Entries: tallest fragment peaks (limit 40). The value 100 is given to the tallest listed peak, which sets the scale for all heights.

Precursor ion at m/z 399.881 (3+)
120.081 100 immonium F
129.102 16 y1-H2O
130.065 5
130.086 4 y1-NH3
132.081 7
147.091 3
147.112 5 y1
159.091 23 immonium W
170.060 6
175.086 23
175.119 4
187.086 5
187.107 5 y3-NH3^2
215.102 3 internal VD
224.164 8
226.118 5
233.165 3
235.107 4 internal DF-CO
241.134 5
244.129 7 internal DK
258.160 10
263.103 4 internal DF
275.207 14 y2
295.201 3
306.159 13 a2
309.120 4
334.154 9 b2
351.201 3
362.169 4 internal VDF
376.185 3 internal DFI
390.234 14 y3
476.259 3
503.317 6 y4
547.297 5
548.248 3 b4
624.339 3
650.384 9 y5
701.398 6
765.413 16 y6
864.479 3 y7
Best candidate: FWVDFIDKK, firm
Share of listed intensity explained: 70%
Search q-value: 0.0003
Precursor neutral mass: 1196.621 Da

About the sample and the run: Recorded for this sample: organism: Brassica napus; material: rapeseed protein isolate; extract: alkaline extraction, acid precipitation, soluble at pH 7.2, ultrafiltration 3 kDa. The peptides result from digestion with trypsin. The mass spectrometer used was Orbitrap Exploris 480, with HCD as the fragmentation method.